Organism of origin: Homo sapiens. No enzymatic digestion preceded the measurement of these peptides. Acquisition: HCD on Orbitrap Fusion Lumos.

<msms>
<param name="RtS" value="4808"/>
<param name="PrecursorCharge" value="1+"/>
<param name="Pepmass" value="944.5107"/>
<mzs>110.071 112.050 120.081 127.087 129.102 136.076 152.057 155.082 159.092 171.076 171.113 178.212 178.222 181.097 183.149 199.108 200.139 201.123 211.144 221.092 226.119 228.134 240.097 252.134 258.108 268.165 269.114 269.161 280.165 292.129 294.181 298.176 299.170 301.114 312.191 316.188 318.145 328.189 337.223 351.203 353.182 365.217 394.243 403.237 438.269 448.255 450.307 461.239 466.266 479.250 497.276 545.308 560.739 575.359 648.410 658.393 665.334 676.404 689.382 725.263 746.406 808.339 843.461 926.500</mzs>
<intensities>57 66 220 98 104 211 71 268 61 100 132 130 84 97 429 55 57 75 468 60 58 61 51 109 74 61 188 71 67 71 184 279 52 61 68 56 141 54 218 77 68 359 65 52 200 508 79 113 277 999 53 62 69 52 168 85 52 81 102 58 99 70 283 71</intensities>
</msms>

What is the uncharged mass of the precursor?
943.503 Da, obtained as 1 × (m/z − 1.00728).

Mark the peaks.
136.076 imm. Y, 171.113 a2, 199.108 b2, 228.134 a3, 252.134 int(PGP), 268.165 int(GPL), 269.114 y2, 280.165 int(PLS-18), 298.176 int(PLS), 353.182 b4, 365.217 int(PGPL), 438.269 a5, 448.255 b5-18, 461.239 y4-18, 466.266 b5, 479.250 y4, 545.308 b6-18, 575.359 int(PGPLPL), 648.410 a7, 658.393 b7-18, 676.404 b7, 689.382 y6, 746.406 y7, 843.461 y8, 926.500 prec-18

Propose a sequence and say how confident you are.
* TPGPLPLSY (99%)